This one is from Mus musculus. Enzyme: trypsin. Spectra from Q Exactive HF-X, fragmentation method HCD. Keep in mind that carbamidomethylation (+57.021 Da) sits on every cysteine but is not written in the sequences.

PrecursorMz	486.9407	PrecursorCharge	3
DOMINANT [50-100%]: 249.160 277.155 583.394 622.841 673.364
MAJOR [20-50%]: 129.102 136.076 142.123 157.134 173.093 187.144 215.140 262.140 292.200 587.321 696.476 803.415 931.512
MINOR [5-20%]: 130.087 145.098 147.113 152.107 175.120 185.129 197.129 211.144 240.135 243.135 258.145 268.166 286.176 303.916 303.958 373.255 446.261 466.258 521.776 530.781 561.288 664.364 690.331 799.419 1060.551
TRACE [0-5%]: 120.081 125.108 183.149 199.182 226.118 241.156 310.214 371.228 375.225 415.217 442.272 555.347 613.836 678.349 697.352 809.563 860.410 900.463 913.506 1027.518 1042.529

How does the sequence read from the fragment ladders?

The precursor is at m/z 486.9407, its charge is 3+, and its neutral mass is 1457.800 Da.

y ladder, read from the C-terminal end, beginning with water plus a proton (19.018):
y1 147.113: +128.095 = K
y2 262.140: +115.027 = D
y3 375.225: +113.085 = L/I
y4 446.261: +71.036 = A
y5 561.288: +115.027 = D
y6 690.331: +129.043 = E
y7 803.415: +113.084 = L/I
y8 931.512: +128.097 = K
y9 1060.551: +129.039 = E
Last y ion to MH+: 398.26 = a stretch that the mass alone does not identify

b series read N-terminus first; origin at a proton (1.007):
b2 215.140: +214.133 = maybe L/I + T; order not shown
b3 286.176: +71.036 = A

Joining the ladders at b 286.176 and y 1060.551: 113.09 = L/I

So far the sequence reads (214.133 Da)ALEKLEDALDK, with masses in place of the unread parts. Leu and Ile weigh the same, so both are written L.

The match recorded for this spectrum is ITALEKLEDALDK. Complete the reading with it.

214.133 = IT (calculated 214.132)
Its calculated mass is 1457.798 Da, and the precursor gives 1457.800.

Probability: 0.99
What each peak is: [(673.36, "y12²⁺"), (622.84, "y11²⁺"), (187.14, "a2"), (129.10, "y1-H2O"), (803.42, "y7"), (215.14, "b2"), (262.14, "y2"), (587.32, "y10²⁺"), (931.51, "y8"), (157.13, "int. AL-CO"), (173.09, "int. TA"), (147.11, "y1"), (1060.55, "y9"), (446.26, "y4"), (690.33, "y6"), (240.14, "int. EK-H2O"), (521.78, "y9-H2O²⁺"), (466.26, "y8²⁺"), (185.13, "int. AL"), (197.13, "b2-H2O"), (530.78, "y9²⁺"), (130.09, "y1-NH3"), (145.10, "int. TA-CO"), (561.29, "y5"), (286.18, "b3"), (268.17, "b3-H2O"), (243.14, "int. LE"), (258.15, "int. EK"), (664.36, "y12-H2O²⁺"), (613.84, "y11-H2O²⁺"), (375.23, "y3"), (371.23, "int. LEK"), (913.51, "y8-H2O"), (415.22, "int. TALE")]